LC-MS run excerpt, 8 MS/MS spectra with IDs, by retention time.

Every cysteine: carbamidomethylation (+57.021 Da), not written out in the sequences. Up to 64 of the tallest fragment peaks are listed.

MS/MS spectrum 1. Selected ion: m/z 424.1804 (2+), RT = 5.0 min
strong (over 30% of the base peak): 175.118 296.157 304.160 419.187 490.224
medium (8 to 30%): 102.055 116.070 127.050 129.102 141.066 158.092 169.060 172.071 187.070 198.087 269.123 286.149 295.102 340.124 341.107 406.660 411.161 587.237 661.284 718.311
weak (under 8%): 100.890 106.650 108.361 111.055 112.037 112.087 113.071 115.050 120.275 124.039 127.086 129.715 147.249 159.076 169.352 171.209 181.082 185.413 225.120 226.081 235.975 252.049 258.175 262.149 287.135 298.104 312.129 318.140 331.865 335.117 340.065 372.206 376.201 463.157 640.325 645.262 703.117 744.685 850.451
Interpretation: EGGNADER (99%)
Modifications: none | Calculated mass: 846.3468 Da | Order not shown by the fragments: G3-N4
Interpreted peaks:
304.160,y2
175.118,y1
419.187,y3
490.224,y4
169.060,b2-18
286.149,y2-18
172.071,int. GN
102.055,a1
341.107,b4-17
661.284,y6
158.092,y1-17
340.124,b4-18
187.070,b2
411.161,b5-18
718.311,y7
587.237,y5-17
112.087,imm. R-17
226.081,b3-18
159.076,a2
115.050,int. GG
287.135,y2-17

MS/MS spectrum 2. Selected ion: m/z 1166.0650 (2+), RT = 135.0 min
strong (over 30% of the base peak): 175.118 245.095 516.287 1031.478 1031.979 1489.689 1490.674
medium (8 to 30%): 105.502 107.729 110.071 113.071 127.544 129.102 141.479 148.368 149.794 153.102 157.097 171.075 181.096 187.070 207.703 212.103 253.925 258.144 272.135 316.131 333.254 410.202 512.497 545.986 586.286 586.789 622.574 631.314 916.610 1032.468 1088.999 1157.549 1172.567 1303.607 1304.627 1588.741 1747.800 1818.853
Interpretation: GVIPM[Oxidation]AGTVGEGTTQGLDDLNNR (90%)
Modifications: oxidation on M5 | Calculated mass: 2330.1172 Da | Order not shown by the fragments: G1-V2, P4-T8, G10-E11, G12-D18, L20-N22
Interpreted peaks:
1031.979,y20^2+i
1031.478,y20^2
516.287,y4
1489.689,y14
175.118,y1
316.131,int. PM[Oxidation]A
1303.607,y12
129.102,a2
631.314,y5
1588.741,y15
272.135,y2-17
1157.549,precursor-17^2
157.097,b2
258.144,int. GTV

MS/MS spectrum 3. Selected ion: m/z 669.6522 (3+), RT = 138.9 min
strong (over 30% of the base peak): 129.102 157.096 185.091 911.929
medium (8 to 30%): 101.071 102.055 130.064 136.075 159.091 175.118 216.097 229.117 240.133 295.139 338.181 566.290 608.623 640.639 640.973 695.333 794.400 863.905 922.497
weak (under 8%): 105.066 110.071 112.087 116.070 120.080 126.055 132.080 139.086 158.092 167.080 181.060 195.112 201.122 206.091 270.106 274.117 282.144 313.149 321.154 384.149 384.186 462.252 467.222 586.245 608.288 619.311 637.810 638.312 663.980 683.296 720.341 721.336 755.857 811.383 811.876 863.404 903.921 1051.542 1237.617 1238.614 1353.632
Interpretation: SPPSQASDWEKVEVEYR (99%)
Modifications: none | Calculated mass: 2005.9381 Da | Order not shown by the fragments: S4-Q5, S7-D8
Interpreted peaks:
157.096,a2
911.929,y15^2
185.091,b2
338.181,y2
640.973,y16^3+i
175.118,y1
159.091,imm. W
794.400,y6
101.071,imm. Q
640.639,y16^3
136.075,imm. Y
695.333,y5
608.623,y15^3+i
229.117,int. VE
216.097,int. SQ
566.290,y4
295.139,int. PSQ-18
922.497,y7
102.055,imm. E
158.092,y1-17
201.122,int. VE-28
608.288,y15^3
863.404,y14^2
313.149,int. PSQ
167.080,b2-18
1051.542,y8
1238.614,y9+i
1237.617,y9
321.154,y2-17
663.980,precursor-17^3
755.857,y12^2
195.112,int. PP
467.222,y3
586.245,int. PSQASD
384.186,int. PSQA
721.336,b13^2
282.144,b3
720.341,y11^2
619.311,y9^2
112.087,imm. R-17

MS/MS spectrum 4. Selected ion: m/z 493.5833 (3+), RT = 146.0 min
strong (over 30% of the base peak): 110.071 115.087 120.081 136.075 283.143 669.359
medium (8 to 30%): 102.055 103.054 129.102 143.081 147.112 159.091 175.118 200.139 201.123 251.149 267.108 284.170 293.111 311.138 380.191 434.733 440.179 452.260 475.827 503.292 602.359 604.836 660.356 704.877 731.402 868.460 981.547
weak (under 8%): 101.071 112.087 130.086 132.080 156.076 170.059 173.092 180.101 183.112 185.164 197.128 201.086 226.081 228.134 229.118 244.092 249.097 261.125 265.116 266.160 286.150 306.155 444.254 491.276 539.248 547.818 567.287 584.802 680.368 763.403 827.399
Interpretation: FYEVIM[Oxidation]IDPAHK (99%)
Modifications: oxidation on M6 | Calculated mass: 1477.7275 Da | Order not shown by the fragments: F1-Y2, P9-A10
Interpreted peaks:
120.081,imm. F
110.071,imm. H
136.075,imm. Y
283.143,a2
452.260,y4
129.102,y1-18
102.055,imm. E
201.123,int. EV-28
147.112,y1
440.179,b3
293.111,int. YE
284.170,y2
311.138,b2
130.086,y1-17
229.118,int. EV
680.368,y6
827.399,y7
266.160,y2-18
261.125,int. IM[Oxidation]
584.802,y10^2
265.116,int. YE-28
306.155,int. PAH
567.287,y5
539.248,b4
763.403,y7-64
Likely interfering peptide: AAENILHEVSLQR/3 at m/z 493.94, with b2 143.081, y1 175.118, y4 503.292, y5 602.359, y6 731.402, y7 868.460, y8 981.547

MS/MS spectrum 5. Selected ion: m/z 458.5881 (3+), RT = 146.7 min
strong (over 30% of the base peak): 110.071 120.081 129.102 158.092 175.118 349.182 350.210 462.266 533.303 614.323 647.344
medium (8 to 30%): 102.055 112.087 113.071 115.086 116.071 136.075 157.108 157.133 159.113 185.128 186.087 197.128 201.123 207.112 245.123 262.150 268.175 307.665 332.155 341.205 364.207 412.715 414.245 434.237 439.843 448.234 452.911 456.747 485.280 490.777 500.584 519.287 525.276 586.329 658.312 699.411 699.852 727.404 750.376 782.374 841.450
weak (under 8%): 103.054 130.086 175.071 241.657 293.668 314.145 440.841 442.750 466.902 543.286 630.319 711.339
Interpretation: RKEAELNALSSR (99%)
Modifications: none | Calculated mass: 1372.7423 Da | Order not shown by the fragments: R1-E3
Interpreted peaks:
349.182,y3
533.303,y5
462.266,y4
647.344,y6
175.118,y1
614.323,b5
158.092,y1-17
452.911,precursor-17^3
586.329,a5
112.087,imm. R-17
364.207,b6^2
157.133,int. AL-28
332.155,y3-17
412.715,b7-17^2
727.404,b6
102.055,imm. E
245.123,y2-17
456.747,b8^2
262.150,y2
414.245,b3
157.108,y1-18
186.087,int. NA
185.128,int. AL
448.234,b8-17^2
201.123,int. LS
485.280,b4
268.175,b2-17
307.665,b5^2
699.411,a6
841.450,b7
630.319,y6-17
175.071,int. SS

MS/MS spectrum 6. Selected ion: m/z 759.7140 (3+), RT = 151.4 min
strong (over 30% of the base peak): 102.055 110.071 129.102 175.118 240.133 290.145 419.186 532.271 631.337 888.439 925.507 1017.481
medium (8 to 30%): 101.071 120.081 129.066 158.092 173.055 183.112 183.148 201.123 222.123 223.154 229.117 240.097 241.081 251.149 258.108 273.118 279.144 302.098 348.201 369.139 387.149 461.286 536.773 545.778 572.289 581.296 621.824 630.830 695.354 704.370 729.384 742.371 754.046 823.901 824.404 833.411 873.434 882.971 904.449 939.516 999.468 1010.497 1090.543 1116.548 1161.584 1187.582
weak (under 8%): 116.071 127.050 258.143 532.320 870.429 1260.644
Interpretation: EKPIHLAGDEAVEEQVIEDR (98%)
Modifications: none | Calculated mass: 2276.1285 Da | Order not shown by the fragments: E1-K2, P3-E10, E14-Q15
Interpreted peaks:
175.118,y1
532.271,y4
1017.481,y8
631.337,y5
888.439,y7
110.071,imm. H
419.186,y3
240.133,b2-18
290.145,y2
102.055,a1
581.296,b11^2
695.354,b13^2
630.830,b12^2
348.201,int. PIH
302.098,int. GDE
873.434,b16^2
251.149,int. IH
1161.584,b11
173.055,int. GD
824.404,b15^2+i
1116.548,y9
101.071,imm. Q
369.139,int. EEQ-18
158.092,y1-17
742.371,y6-17
129.066,int. AG
823.901,b15^2
572.289,b11-18^2
229.117,int. VE
461.286,int. PIHL
545.778,b10^2
223.154,int. IH-28
258.108,int. EQ
1090.543,b10
201.123,int. VE-28
999.468,y8-18
1010.497,y18^2
621.824,b12-18^2
240.097,int. EQ-18
536.773,b10-18^2
387.149,int. EEQ
273.118,y2-17
1187.582,y10
870.429,y7-18
1260.644,b12
532.320,int. PIHLA
258.143,b2

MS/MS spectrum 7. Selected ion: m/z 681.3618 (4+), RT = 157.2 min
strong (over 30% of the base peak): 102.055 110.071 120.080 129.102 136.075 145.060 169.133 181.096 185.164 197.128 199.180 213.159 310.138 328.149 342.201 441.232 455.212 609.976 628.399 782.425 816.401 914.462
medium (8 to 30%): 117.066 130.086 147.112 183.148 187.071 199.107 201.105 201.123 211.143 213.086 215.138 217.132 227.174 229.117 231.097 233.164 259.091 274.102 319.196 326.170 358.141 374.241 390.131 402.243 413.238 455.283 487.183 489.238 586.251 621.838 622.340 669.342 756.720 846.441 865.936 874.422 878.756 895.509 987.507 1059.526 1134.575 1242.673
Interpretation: IVEIPTEIPVEEMPMEEKPIVTAK (90%)
Modifications: none | Calculated mass: 2721.4220 Da | Order not shown by the fragments: I1-V2, P5-E7, E11-M13, P14-K18, P19-V21, T22-A23
Interpreted peaks:
129.102,y1-18
609.976,y16^3
914.462,y16^2
102.055,imm. E
185.164,a2
213.159,b2
328.149,int. PTE
310.138,int. PTE-18
342.201,b3
782.425,b7
816.401,y14^2
441.232,int. EIPT
455.212,int. PVEE
628.399,y6
1242.673,y11
326.170,int. PVE
622.340,y11^2+i
147.112,y1
621.838,y11^2
1134.575,y20^2
319.196,y3
358.141,int. EMP
756.720,y20^3
487.183,int. EEMP
130.086,y1-17
865.936,y15^2
586.251,int. PVEEM
895.509,b8
455.283,b4
201.123,y2-17
390.131,int. EEM

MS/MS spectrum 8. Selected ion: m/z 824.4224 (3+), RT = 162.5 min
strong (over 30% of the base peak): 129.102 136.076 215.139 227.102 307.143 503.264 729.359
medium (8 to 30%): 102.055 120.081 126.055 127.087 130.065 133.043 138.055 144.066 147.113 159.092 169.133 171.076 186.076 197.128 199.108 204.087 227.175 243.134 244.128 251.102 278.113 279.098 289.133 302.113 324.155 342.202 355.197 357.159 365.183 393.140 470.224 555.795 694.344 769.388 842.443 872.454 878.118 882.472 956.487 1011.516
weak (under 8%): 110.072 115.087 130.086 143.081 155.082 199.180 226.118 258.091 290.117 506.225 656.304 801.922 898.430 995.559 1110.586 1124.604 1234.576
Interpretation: ELPEKDWILLDYNIPEPVCK (99%)
Modifications: only the fixed ones | Calculated mass: 2470.2454 Da | Order not shown by the fragments: E1-L2, P3-W7, D11-Y12, P15-E16, P17-V18
Interpreted peaks:
729.359,y6
503.264,y4
307.143,y2
136.076,imm. Y
215.139,a2
227.102,int. PE
129.102,y1-18
197.128,int. PV
169.133,int. PV-28
199.108,int. PE-28
769.388,int. PEKDWI
251.102,int. DY-28
278.113,int. YN
357.159,int. PVC
243.134,b2
133.043,imm. C(cam)
147.113,y1
365.183,y6^2
159.092,imm. W
102.055,a1
355.197,int. PEK
289.133,y2-18
470.224,int. PEKD
956.487,y8
694.344,b6-18
244.128,int. KD
324.155,int. PEP
1011.516,b8
393.140,int. DYN
842.443,y7
302.113,int. DW
342.202,int. LLD
227.175,int. IL
279.098,int. DY
1124.604,b9
130.086,y1-17
1234.576,y10
506.225,int. LDYN
199.180,int. IL-28
656.304,int. PEKDW
898.430,b7
290.117,y2-17

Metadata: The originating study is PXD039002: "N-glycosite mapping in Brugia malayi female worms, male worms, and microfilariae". Sample origin: Brugia malayi. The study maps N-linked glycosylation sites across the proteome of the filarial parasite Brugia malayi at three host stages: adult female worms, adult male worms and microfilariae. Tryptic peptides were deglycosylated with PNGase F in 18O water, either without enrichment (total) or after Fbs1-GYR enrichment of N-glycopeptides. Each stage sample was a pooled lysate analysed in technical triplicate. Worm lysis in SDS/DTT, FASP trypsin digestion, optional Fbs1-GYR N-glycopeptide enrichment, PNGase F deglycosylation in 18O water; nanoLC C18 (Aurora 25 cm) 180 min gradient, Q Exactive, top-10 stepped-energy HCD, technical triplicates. Conditions of this sample: material: whole worms; time: adult male; treatment: PNGase F deglycosylation in 18O water; extract: total tryptic peptides (no enrichment). The proteins had been digested by trypsin. Acquisition instrument: Q Exactive.